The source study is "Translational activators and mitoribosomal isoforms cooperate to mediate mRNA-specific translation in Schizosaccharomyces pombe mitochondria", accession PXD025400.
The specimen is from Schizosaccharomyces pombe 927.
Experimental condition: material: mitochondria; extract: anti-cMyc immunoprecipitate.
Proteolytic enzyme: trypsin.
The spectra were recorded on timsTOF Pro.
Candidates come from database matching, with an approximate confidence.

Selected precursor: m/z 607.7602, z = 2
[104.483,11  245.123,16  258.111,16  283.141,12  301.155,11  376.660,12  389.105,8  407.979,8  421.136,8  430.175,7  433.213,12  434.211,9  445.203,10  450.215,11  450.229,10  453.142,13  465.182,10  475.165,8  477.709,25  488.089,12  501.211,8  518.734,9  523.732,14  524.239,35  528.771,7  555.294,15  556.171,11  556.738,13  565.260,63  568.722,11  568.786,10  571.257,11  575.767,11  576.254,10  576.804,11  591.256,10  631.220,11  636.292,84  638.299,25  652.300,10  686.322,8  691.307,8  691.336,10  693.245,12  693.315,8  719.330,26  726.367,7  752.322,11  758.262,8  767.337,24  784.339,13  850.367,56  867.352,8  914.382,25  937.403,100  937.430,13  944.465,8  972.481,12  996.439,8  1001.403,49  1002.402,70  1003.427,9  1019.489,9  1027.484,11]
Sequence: NVSM[+15.9949]MADSTSR, 0.99
Mods: oxidation on M4; Elemental formula: C45H79N15O20S2; Error: -0.7 ppm; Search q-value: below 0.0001; From protein: V-type proton ATPase catalytic subunit A (vma1, P31406); Organism: Schizosaccharomyces pombe; Observed mass: 1213.506 Da; Residues the ladder does not order: N1-V2, S8-R11
Labelled peaks: {"y2-NH3": 245.12, "b3-H2O": 283.14, "b3": 301.16, "b4-H2O": 430.18, "y4": 450.23, "internal VSM[+15.9949]M": 465.18, "y9^2": 501.21, "y5": 565.26, "p-CH4SO^2": 575.77, "y6": 636.29, "y7": 767.34, "y8": 914.38, "y9-CH4SO": 937.40, "y9": 1001.40}